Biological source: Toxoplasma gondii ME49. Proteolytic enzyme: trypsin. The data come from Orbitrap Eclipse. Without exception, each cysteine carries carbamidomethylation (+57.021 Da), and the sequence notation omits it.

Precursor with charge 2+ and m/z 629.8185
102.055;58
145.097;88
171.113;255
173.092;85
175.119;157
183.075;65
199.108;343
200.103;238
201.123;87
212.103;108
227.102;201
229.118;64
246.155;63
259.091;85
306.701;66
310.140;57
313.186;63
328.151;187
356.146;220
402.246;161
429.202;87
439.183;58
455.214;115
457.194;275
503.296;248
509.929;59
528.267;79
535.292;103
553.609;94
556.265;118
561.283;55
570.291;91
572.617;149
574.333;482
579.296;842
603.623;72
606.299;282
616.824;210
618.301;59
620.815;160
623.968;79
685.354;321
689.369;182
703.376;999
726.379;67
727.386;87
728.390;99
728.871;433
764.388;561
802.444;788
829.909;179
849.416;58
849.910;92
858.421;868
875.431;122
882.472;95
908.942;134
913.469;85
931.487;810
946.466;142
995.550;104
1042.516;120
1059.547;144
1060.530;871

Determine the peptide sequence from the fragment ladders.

Precursor (2+) at m/z 629.8185: neutral mass 1257.622 Da.

Beginning at water plus a proton (19.018), read the y ions from the C-terminus:
y1 175.119: +156.101 = R
y2 246.155: +71.036 = A
y(n) 402.246: +156.091 = tentatively R, or G + V, order unknown
y(n) 503.296: +101.050 = T
y(n) 574.333: +71.037 = A
y(n) 703.376: +129.043 = E
y(n) 802.444: +99.068 = V
y(n) 931.487: +129.043 = E
y(n) 1060.530: +129.043 = E
What is left from the last y ion to MH+: 198.10 = tentatively P + T, order unknown

b series, read from the N-terminus, beginning at a proton (1.007):
b2 199.108: +198.101 = tentatively P + T, order unknown
b3 328.151: +129.043 = E
b4 457.194: +129.043 = E
b5 556.265: +99.071 = V

So far the sequence reads (198.101 Da)EEVEAT(156.091 Da)AR, with masses in place of the unread parts.

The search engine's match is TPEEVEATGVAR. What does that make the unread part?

TP accounts for the 198.101 gap (calc. 198.100).
GV accounts for the 156.091 gap (calc. 156.090).
Peptide mass: 1257.620 Da (calculated).

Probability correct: 99%
Annotation: 703.38 = y7, 1060.53 = y10, 579.30 = y11²⁺, 931.49 = y9, 802.44 = y8, 574.33 = y6, 199.11 = b2, 457.19 = b4, 171.11 = a2, 503.30 = y5, 356.15 = int(PEE), 227.10 = int(PE), 328.15 = b3, 402.25 = y4, 620.82 = p-H2O²⁺, 175.12 = y1, 1042.52 = y10-H2O, 556.27 = b5, 455.21 = int(PEEV), 570.29 = y11-H2O²⁺, 145.10 = int(AT-CO), 201.12 = int(EV-CO), 429.20 = a4, 173.09 = int(AT), 913.47 = y9-H2O, 259.09 = int(EE), 528.27 = a5, 229.12 = int(EV), 246.16 = y2, 102.06 = E immonium, 439.18 = b4-H2O, 310.14 = b3-H2O